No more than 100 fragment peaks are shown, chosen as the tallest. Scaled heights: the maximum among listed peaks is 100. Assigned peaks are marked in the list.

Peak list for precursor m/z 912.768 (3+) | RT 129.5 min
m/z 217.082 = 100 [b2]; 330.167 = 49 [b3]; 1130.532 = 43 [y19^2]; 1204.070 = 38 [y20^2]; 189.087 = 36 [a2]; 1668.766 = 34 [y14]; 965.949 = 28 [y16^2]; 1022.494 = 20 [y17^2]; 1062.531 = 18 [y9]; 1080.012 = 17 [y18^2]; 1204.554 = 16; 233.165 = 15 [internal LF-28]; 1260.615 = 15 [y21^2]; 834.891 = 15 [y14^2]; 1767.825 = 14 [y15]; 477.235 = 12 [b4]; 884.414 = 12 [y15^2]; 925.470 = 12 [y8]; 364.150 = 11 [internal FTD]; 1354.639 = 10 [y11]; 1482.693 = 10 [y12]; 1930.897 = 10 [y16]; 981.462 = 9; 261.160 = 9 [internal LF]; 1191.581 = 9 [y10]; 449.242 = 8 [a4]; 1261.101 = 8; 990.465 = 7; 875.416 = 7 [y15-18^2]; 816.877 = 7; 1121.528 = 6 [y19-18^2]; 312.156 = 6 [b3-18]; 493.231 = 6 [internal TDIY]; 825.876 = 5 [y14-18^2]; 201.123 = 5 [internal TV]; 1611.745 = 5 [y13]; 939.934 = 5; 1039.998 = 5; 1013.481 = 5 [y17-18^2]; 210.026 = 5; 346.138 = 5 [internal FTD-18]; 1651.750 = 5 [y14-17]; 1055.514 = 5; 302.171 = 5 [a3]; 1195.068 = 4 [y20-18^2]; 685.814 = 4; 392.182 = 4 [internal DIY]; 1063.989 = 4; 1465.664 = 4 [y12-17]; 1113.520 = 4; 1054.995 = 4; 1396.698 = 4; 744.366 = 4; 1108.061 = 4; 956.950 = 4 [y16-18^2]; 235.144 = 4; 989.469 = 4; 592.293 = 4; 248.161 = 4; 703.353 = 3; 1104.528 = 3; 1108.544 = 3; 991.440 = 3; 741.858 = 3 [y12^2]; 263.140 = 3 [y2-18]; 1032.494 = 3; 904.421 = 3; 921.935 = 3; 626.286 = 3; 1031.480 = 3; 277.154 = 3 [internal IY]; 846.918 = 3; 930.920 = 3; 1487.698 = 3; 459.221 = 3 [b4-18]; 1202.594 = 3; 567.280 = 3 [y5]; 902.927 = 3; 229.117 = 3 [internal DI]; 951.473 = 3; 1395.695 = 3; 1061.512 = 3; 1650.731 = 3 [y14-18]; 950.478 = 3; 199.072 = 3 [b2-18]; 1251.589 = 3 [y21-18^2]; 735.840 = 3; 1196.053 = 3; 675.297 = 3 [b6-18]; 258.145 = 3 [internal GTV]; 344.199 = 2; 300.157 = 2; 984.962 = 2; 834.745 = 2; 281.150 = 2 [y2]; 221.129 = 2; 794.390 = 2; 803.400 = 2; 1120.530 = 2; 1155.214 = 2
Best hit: SELFTDIYVGEQYEHRTTQGTVY
ID confidence: confident
Other candidates: none
Monoisotopic mass: 2735.2715 Da | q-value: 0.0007 | Neutral mass: 2735.282 Da | Order not shown by the fragments: S1-E2, R16-T18, Q19-T21, V22-Y23

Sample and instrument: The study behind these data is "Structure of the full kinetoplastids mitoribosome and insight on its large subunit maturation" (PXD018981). The study's record names Leishmania tarentolae and Trypanosoma cruzi cruzi. Cryo-EM study of mitoribosomes purified from the kinetoplastid parasites Leishmania tarentolae and Trypanosoma cruzi. Proteomics of the purified mitoribosome samples identifies their protein composition. The two species are analysed separately, without a treatment comparison. Digestion enzyme: trypsin. Instrument for these spectra: Q Exactive.